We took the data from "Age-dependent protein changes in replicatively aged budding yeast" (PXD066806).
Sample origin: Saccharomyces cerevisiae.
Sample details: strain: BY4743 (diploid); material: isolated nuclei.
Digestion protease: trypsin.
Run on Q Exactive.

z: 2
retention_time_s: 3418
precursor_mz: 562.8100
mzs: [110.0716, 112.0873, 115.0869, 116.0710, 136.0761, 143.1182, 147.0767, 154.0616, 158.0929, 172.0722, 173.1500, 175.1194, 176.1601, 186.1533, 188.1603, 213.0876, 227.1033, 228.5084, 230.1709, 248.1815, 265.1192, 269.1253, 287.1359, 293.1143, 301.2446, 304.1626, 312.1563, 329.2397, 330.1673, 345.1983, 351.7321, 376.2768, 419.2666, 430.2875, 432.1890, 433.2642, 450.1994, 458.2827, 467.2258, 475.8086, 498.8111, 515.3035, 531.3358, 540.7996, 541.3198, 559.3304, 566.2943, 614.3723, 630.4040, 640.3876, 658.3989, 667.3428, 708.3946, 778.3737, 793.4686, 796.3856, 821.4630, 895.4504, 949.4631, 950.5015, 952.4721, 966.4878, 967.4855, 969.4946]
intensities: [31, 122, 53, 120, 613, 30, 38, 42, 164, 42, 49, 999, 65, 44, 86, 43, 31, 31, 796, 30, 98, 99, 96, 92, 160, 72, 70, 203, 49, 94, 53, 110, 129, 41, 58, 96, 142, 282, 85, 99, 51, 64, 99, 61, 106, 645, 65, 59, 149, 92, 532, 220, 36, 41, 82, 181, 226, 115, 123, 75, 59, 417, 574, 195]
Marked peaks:
| m/z | ion |
|---|---|
| 175.1194 | y1 |
| 230.1709 | whole tag |
| 559.3304 | b3 |
| 136.0761 | immonium Y |
| 658.3989 | b4 |
| 458.2827 | b2 |
| 821.4630 | b5 |
| 667.3428 | y5 |
| 329.2397 | b1 |
| 796.3856 | y6 |
| 158.0929 | y1-NH3 |
| 301.2446 | a1 |
| 630.4040 | a4 |
| 450.1994 | y3-NH3 |
| 112.0873 | immonium R-NH3 |
| 541.3198 | b3-H2O |
| 531.3358 | a3 |
| 265.1192 | internal YE-CO |
| 287.1359 | y2-NH3 |
| 640.3876 | b4-H2O |
| 293.1143 | internal YE |
| 467.2258 | y3 |
| 793.4686 | a5 |
| 950.5015 | b6 |
| 304.1626 | y2 |
| 312.1563 | internal ETV-H2O |
| 566.2943 | y4 |
| 330.1673 | internal ETV |
| 430.2875 | a2 |
| 778.3737 | y6-H2O |
Call: [TMT6plex]-VETVYER
ID confidence: near certain
Calculated monoisotopic mass: 1123.6076 Da
Share of listed intensity explained: 67%
Cleavages seen: 6 of 6
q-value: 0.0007
Source protein: Ketol-acid reductoisomerase, mitochondrial (ILV5, P06168)
Location: 57-63
Measured neutral mass: 1123.605 Da
Specificity: one end was not made by the enzyme
Stretches of unproven order: none